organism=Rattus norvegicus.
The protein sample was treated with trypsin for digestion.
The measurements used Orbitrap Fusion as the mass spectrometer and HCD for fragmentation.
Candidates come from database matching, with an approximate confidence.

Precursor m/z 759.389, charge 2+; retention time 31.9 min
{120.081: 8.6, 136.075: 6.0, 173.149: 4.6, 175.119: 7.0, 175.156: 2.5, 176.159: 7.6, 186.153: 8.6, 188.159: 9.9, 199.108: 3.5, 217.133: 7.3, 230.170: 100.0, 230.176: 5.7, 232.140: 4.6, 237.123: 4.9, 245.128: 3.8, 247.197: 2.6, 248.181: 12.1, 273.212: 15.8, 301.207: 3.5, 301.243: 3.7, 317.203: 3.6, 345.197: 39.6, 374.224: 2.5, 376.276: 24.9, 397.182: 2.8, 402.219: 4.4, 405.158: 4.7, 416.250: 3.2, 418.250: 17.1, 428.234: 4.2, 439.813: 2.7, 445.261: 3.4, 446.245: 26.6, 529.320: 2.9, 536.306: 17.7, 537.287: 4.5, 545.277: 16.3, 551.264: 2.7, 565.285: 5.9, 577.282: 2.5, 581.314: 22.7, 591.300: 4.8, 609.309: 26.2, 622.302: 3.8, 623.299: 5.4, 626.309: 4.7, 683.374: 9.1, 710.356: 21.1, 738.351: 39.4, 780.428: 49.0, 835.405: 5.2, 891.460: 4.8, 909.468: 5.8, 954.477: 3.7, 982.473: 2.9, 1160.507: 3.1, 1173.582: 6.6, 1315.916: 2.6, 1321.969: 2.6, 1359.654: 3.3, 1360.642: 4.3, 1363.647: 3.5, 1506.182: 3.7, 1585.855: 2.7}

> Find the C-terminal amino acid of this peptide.
Lysine, i.e. K.

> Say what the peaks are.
{"230.170": "whole tag", "780.428": "y4", "345.197": "b1", "738.351": "b4", "446.245": "b2", "609.309": "b3", "376.276": "y1", "581.314": "a3", "710.356": "a4", "536.306": "y2", "418.250": "a2", "683.374": "y3", "120.081": "F immonium", "217.133": "int PF-CO", "1173.582": "y7", "136.075": "Y immonium", "909.468": "y5", "835.405": "b5", "891.460": "y5-H2O", "591.300": "b3-H2O", "405.158": "int PFC[+57.0215]", "428.234": "b2-H2O", "245.128": "int PF", "954.477": "a6", "317.203": "a1", "982.473": "b6"}

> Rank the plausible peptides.
[+229.1629]-DTYEPFC[+57.0215]K[+229.1629] - 0.99

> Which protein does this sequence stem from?
BTB/POZ domain-containing adapter for CUL3-mediated RhoA degradation protein 3 (Kctd10, Q7TPL3), residues 132 to 139.

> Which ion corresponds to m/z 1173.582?
Assignment for m/z 1173.582: y7, i.e. the last 7 residues (TYEPFCK), charge 1+.